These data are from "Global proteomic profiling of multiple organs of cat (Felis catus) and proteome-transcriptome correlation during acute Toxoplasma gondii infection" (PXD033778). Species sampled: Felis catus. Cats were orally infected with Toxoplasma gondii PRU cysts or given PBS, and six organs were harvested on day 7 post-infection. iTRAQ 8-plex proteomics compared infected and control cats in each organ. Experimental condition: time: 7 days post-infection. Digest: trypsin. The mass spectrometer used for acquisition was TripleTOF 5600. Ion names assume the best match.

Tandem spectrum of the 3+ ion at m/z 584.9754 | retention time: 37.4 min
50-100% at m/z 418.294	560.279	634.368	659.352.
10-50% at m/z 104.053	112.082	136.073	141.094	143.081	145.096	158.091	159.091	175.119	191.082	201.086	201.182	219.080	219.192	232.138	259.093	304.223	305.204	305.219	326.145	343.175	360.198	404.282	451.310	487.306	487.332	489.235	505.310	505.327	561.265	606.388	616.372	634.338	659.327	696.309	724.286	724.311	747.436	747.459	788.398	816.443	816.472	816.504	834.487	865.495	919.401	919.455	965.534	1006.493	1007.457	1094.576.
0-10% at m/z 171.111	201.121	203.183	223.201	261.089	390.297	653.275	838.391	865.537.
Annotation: y1 175.119, y2 232.138, y3 360.198, y4 489.235, y5 560.279, y6 659.352, y7 788.398, b1 418.294, b2 505.327, b3 634.368, b4 747.459, b5 834.487, b6 965.534, b7 1094.576, y1-NH3 158.091, y3-NH3 343.175, b3-H2O 616.372, b5-H2O 816.472, a1 390.297, a3 606.388, int. VA 171.111, int. AE 201.086, int. IS 201.121, int. SM 219.080, int. ME 261.089, imm. M 104.053
Top candidate: (+304.21)-ISEISMEVAEQGR (99%)
Chemical formula: C66[13C]7H125N20[15N]O26S
Share of listed intensity explained: 57%
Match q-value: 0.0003
Neutral mass: 1751.904 Da